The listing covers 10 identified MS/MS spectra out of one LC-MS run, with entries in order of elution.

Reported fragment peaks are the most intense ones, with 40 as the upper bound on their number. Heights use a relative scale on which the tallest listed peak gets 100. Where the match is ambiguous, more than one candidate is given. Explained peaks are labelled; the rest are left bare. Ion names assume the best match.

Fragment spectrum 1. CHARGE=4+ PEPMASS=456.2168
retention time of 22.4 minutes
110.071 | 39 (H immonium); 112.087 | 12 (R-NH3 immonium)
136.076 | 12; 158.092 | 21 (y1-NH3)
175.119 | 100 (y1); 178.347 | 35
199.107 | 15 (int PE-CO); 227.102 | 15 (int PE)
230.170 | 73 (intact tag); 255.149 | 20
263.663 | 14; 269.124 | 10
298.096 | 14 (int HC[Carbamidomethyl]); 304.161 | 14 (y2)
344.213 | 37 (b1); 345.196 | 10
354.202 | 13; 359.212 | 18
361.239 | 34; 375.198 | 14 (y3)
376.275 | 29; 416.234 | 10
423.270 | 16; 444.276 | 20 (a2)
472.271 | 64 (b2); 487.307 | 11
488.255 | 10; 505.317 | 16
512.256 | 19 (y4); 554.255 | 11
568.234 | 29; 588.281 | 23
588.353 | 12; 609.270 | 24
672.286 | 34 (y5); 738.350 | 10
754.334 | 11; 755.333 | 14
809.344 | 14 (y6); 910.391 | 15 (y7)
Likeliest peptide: [TMT6plex]-NQVDPETHC[Carbamidomethyl]HAER
Confidence: high, 99%
Alternatives: none found
Monoisotopic mass: 1820.8427 Da
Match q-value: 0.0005
Order not shown by the fragments: V3-E6

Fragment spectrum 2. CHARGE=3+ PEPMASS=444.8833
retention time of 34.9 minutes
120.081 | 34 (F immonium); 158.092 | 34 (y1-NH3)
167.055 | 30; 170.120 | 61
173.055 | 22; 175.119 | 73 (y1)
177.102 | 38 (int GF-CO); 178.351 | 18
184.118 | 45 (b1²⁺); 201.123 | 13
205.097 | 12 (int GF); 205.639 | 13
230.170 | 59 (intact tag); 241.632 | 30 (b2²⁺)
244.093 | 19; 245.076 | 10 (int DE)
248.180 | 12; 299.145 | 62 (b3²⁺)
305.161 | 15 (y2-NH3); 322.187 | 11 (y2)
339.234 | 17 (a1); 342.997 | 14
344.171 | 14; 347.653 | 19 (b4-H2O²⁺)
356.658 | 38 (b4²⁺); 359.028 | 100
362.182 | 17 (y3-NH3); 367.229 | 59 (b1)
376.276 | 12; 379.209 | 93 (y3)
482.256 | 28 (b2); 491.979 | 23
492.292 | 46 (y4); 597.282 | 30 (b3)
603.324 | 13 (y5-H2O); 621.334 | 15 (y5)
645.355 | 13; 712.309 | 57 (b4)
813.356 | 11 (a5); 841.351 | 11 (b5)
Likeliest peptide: [TMT6plex]-HDDDELGFR
Confidence: high, 99%
Alternatives: none found
Monoisotopic mass: 1331.6309 Da
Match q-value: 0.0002
Order not shown by the fragments: none

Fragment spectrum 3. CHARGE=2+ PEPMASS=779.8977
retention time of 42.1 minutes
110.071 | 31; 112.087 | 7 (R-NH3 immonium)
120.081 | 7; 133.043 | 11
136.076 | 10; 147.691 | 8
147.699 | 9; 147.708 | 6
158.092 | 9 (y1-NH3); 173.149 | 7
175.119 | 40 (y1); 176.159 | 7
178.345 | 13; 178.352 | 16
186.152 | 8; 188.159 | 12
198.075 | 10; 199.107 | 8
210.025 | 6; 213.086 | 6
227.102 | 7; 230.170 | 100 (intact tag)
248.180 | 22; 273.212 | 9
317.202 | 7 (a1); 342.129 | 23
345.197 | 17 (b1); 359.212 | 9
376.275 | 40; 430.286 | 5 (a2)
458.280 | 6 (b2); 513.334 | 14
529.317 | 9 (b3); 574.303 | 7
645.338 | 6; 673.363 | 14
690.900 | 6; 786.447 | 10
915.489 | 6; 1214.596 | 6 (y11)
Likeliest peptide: [TMT6plex]-DIAPSEEAINDR
Confidence: fairly high, 90%
Alternatives: none found
Monoisotopic mass: 1557.7838 Da
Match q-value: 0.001
Order not shown by the fragments: P4-D11

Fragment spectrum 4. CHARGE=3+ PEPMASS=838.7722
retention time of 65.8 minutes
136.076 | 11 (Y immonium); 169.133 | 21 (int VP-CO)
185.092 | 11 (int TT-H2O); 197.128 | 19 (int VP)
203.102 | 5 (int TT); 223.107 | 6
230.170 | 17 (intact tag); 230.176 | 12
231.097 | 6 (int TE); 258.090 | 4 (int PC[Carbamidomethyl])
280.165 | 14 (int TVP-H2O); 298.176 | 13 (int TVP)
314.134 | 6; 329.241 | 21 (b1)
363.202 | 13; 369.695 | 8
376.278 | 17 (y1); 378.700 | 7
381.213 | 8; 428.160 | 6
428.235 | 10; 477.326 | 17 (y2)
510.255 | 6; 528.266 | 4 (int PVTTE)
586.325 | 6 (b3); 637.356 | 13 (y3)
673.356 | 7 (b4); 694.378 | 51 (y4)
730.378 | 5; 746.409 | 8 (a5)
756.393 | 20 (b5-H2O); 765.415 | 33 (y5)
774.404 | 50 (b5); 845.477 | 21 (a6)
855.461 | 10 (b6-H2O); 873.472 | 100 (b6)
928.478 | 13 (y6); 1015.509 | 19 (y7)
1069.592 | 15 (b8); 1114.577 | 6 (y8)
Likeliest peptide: [TMT6plex]-VPC[Carbamidomethyl]STVPVTTEVSYAGC[Carbamidomethyl]TK[TMT6plex]
Confidence: high, 99%
Alternatives: none found
Monoisotopic mass: 2513.2911 Da
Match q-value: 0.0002
Species: Homo sapiens
Order not shown by the fragments: P2-C3, P7-V8, T9-E11

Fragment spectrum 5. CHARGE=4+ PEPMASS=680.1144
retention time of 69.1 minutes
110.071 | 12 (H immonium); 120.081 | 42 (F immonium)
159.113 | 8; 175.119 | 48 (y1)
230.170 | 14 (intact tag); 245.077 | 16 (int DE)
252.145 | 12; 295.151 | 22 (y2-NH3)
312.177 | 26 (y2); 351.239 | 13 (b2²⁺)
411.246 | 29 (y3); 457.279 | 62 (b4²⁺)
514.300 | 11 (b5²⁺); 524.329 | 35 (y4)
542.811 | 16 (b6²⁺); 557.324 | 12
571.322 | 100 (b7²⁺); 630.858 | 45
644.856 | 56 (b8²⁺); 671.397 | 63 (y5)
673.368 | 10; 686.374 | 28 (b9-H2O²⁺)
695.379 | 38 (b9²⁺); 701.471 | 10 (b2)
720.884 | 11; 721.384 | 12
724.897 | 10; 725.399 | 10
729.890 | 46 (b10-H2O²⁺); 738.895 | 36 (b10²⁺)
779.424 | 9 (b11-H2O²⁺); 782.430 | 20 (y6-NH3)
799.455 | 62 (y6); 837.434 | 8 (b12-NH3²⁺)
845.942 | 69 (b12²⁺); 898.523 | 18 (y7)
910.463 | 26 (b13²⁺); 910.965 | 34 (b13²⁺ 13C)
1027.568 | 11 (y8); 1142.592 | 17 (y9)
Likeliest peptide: [TMT6plex]-NK[TMT6plex]PDNGGFTSVDEVQFLVHR
Confidence: high, 99%
Alternatives: none found
Monoisotopic mass: 2716.4339 Da
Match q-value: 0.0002
Species: Mus musculus
Order not shown by the fragments: N1-K2, P3-D4

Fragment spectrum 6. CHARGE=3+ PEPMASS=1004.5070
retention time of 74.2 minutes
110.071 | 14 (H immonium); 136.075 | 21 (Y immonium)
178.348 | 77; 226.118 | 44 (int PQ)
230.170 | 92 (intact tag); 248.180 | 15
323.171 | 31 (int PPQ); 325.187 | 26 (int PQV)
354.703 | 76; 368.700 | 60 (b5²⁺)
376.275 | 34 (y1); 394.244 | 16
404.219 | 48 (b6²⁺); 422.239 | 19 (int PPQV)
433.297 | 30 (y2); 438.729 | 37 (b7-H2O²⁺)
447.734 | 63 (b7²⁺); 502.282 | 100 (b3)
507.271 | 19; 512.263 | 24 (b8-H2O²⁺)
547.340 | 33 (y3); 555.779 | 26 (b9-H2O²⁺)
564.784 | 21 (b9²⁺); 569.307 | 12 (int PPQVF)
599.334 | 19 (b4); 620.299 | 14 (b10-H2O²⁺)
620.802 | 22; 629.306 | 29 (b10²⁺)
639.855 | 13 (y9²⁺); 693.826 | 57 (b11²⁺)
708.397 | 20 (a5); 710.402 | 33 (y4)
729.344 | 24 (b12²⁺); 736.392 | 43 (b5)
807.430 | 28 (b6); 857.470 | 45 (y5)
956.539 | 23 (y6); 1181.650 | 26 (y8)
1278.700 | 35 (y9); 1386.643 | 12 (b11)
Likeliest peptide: [TMT6plex]-ASNPHASFSEEAYIPPQVFYNGK[TMT6plex]
Confidence: fairly high, 90%
Alternatives: none found
Monoisotopic mass: 3010.5231 Da
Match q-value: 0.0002
Species: Homo sapiens
Order not shown by the fragments: A1-N3, F8-S9, Y13-I14, P16-Q17

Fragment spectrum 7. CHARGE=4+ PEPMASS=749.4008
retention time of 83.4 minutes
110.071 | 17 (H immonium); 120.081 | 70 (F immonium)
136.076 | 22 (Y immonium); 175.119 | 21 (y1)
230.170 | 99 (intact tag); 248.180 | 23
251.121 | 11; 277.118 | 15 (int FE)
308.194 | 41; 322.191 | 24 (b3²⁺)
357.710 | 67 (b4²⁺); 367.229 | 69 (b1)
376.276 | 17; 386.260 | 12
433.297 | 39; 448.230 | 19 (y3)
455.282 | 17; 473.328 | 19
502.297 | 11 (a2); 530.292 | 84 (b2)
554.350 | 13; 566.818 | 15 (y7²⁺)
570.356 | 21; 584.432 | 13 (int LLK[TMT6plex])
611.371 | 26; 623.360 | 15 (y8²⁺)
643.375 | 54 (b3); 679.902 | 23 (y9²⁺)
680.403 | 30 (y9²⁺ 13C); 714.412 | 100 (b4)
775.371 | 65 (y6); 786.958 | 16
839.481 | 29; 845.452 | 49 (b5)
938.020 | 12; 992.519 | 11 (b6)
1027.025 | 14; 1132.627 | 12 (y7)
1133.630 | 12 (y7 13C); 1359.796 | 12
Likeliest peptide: [TMT6plex]-HYIAMFESSQNVLLK[TMT6plex]PTESWR
Confidence: high, 99%
Alternatives: none found
Monoisotopic mass: 2993.5839 Da
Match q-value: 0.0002
Order not shown by the fragments: E7-V12, P16-E18, S19-W20

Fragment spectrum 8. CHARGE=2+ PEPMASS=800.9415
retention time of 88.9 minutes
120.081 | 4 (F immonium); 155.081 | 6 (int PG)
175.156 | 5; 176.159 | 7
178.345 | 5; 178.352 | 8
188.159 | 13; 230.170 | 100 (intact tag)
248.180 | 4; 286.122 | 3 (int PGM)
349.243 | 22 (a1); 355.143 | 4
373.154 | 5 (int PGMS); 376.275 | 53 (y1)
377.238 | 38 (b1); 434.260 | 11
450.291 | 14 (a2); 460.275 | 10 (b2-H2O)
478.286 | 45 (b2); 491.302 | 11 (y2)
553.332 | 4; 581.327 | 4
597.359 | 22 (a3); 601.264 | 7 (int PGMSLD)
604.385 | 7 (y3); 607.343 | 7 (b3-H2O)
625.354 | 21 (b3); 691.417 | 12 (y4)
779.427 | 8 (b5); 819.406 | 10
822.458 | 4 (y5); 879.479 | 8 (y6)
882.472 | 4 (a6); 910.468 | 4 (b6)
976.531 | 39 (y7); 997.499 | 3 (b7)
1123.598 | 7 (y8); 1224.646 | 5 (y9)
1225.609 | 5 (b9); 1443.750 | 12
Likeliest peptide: [TMT6plex]-FTFPGMSLDK[TMT6plex]
Confidence: high, 99%
Alternatives: none found
Monoisotopic mass: 1599.8736 Da
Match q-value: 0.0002
Species: Homo sapiens
Order not shown by the fragments: none

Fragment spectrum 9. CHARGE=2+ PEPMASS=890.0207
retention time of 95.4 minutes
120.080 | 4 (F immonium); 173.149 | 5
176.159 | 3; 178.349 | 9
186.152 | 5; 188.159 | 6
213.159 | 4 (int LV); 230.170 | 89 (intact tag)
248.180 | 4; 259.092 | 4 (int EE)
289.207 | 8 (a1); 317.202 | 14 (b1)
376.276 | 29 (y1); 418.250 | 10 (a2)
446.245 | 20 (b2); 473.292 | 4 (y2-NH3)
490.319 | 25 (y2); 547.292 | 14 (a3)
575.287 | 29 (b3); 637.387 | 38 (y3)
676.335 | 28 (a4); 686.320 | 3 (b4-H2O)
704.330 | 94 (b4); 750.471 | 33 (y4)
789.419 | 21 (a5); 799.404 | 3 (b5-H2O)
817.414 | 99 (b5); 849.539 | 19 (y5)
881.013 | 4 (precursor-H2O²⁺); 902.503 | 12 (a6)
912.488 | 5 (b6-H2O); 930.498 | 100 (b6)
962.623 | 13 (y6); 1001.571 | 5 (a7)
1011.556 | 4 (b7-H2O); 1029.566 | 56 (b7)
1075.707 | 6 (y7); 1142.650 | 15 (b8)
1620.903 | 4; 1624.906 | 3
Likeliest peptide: [TMT6plex]-SEEELLVIFNK[TMT6plex]
Confidence: high, 99%
Alternatives: none found
Monoisotopic mass: 1778.0231 Da
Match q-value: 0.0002
Species: Homo sapiens
Order not shown by the fragments: none

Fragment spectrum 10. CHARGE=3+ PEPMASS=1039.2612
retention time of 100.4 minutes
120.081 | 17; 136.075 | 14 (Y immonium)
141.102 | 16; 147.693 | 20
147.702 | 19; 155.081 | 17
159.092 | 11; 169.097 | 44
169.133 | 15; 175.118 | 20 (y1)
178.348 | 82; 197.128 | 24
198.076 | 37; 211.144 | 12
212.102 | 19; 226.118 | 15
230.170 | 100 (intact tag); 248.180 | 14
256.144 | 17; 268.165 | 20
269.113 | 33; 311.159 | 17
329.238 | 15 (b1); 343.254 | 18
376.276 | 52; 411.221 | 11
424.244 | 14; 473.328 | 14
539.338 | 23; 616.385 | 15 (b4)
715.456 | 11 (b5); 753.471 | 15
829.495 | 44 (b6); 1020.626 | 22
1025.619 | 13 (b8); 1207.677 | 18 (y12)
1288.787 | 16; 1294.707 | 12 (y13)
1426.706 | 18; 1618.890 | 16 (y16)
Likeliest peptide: [TMT6plex]-VLSSVNPVPVYIPNLSPPANAGITLPTR
Confidence: fairly high, 90%
Alternatives: none found
Monoisotopic mass: 3114.7644 Da
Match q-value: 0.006
Species: Homo sapiens
Order not shown by the fragments: L2-S4, P7-V8, P9-I12, P13-L15, P17-T27

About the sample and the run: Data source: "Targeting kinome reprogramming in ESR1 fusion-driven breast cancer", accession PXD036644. The study covers Homo sapiens and Mus musculus. The study profiles proteome, phosphoproteome and enriched kinome of estrogen receptor-positive breast cancer patient-derived xenograft tumors, including ESR1 fusion-driven models, to find kinase reprogramming that could be targeted. Tumors were compared in multiplexed TMT experiments with deep fractionation and by targeted kinobead assays. Experimental condition: material: patient-derived xenograft tumor; clinical group: ER-positive breast cancer; fraction: 04. Proteolysis: trypsin. MS2 spectra: HCD, acquired on LTQ Orbitrap.